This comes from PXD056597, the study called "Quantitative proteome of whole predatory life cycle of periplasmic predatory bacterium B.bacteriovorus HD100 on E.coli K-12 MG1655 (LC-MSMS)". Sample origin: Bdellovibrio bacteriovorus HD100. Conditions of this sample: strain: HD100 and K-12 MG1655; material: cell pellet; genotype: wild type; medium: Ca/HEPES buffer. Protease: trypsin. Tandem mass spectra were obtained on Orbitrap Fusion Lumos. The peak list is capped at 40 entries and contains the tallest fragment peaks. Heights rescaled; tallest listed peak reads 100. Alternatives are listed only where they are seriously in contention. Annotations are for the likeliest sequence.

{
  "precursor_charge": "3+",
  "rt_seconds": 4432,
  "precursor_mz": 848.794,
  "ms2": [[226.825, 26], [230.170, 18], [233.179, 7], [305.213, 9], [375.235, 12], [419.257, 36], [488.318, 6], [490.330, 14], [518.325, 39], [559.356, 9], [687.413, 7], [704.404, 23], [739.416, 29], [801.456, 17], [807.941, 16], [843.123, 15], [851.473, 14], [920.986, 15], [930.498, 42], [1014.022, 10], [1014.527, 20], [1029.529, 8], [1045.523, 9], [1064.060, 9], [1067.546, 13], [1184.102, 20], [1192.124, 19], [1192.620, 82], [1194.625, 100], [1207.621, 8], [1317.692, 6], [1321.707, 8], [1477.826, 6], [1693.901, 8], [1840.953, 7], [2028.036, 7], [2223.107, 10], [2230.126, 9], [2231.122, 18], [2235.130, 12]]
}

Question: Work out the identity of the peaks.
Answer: {"y_3 +SLR": 375.24, "y_4 +L": 488.32, "y_5 +A": 559.36, "y_6 +Q": 687.41, "y_7 +N": 801.46, "y_8 +E": 930.50, "y_9 +D": 1045.52, "y_10 +K[TMTpro]": 1477.83, "y_10^2": 739.42, "y_12 +TD": 1693.90, "y_13 +F": 1840.95, "y_13^2": 920.99, "y_14^2 +W": 1014.02, "b_1 +[TMTpro]-N": 419.26, "b_2 +V": 518.33, "b_3 +W": 704.40, "b_4 +F": 851.47, "b_6 +TD": 1067.55, "b_8^2 +K[TMTpro]D": 807.94, "a_2": 490.33, "prec-NH3^3": 843.12, "cleaved tag": 305.21, "y_14^2 iso1": 1014.53}

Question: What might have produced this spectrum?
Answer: [TMTpro]-NVWFTDK[TMTpro]DENQALSLR
Confidence in the match: near certain, 99%

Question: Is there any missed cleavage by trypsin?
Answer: Missed after K7; count 1.